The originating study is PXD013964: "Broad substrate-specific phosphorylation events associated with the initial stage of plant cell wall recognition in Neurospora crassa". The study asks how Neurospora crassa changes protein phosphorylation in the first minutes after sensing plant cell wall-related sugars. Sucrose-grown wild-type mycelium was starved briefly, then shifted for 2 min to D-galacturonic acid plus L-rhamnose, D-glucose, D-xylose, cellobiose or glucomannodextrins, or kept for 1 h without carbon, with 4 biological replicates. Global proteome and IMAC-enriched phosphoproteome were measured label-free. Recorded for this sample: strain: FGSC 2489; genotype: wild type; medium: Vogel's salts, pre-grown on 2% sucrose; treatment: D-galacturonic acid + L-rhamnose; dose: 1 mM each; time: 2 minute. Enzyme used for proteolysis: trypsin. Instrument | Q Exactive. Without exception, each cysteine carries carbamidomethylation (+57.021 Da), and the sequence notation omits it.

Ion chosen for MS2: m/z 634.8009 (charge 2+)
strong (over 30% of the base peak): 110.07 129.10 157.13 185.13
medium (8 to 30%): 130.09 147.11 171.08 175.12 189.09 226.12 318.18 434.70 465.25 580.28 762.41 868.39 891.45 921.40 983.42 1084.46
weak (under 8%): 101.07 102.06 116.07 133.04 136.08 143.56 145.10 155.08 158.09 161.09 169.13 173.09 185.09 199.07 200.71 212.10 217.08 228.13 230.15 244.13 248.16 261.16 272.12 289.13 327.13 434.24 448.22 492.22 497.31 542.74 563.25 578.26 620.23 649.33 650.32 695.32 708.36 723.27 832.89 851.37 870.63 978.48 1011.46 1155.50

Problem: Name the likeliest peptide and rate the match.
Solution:
1. IATDCKDFGNK 99%

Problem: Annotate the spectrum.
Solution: 147.11 [y1] | 261.16 [y2] | 318.18 [y3] | 465.25 [y4] | 580.28 [y5] | 708.36 [y6] | 868.39 [y7] | 434.70 [y7++] | 983.42 [y8] | 492.22 [y8++] | 1084.46 [y9] | 542.74 [y9++] | 1155.50 [y10] | 578.26 [y10++] | 185.13 [b2] | 129.10 [y1-H2O] | 130.09 [y1-NH3] | 244.13 [y2-NH3] | 448.22 [y4-NH3] | 563.25 [y5-NH3] | 851.37 [y7-NH3] | 157.13 [a2] | 145.10 [internal AT-CO] | 155.08 [internal AT-H2O] | 173.09 [internal AT] | 189.09 [internal TD-CO] | 199.07 [internal TD-H2O] | 217.08 [internal TD] | 289.13 [internal CK] | 133.04 [imm(C(cam))]

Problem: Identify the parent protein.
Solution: 41 kDa peptidyl-prolyl cis-trans isomerase (cyp41, Q9P3X9), residues 221 to 231.

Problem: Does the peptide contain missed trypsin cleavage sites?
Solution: Yes: after K6 (1 in all).